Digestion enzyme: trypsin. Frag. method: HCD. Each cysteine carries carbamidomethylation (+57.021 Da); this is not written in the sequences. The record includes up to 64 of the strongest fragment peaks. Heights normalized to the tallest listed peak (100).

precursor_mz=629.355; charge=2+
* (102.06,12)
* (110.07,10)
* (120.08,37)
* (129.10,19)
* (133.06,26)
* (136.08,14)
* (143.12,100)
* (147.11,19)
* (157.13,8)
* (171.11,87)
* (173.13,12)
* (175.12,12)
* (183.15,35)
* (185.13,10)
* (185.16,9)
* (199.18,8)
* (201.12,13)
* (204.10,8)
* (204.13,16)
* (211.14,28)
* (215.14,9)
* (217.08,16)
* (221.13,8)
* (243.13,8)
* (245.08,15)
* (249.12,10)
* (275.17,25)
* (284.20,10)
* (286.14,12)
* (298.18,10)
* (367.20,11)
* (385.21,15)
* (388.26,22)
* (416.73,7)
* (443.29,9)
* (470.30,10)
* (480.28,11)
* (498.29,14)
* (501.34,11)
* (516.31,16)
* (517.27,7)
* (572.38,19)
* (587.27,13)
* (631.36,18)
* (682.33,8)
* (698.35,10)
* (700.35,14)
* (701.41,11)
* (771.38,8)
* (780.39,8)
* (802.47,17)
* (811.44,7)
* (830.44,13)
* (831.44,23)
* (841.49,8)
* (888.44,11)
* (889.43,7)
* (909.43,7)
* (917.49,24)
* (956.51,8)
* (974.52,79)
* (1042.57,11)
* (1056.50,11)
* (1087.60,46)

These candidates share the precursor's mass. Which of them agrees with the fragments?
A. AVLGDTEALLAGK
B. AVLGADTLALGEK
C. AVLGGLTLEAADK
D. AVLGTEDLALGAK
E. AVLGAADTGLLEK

A, sequence AVLGDTEALLAGK. Match counts for b and y ions: 13 for A, 6 for B, 6 for C, 9 for D and 6 for E.

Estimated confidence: 99%
Peak labels: 147.11 y1+; 204.13 y2+; 275.17 y3+; 388.26 y4+; 501.34 y5+; 572.38 y6+; 701.41 y7+; 802.47 y8+; 917.49 y9+; 974.52 y10+; 1087.60 y11+; 171.11 b2+; 284.20 b3+; 129.10 y1-H2O+; 956.51 y10-H2O+; 143.12 a2+; 157.13 internal-AL-CO; 185.13 internal-AL; 217.08 internal-DT; 286.14 internal-LGD; 385.21 internal-VLGD; 102.06 immonium E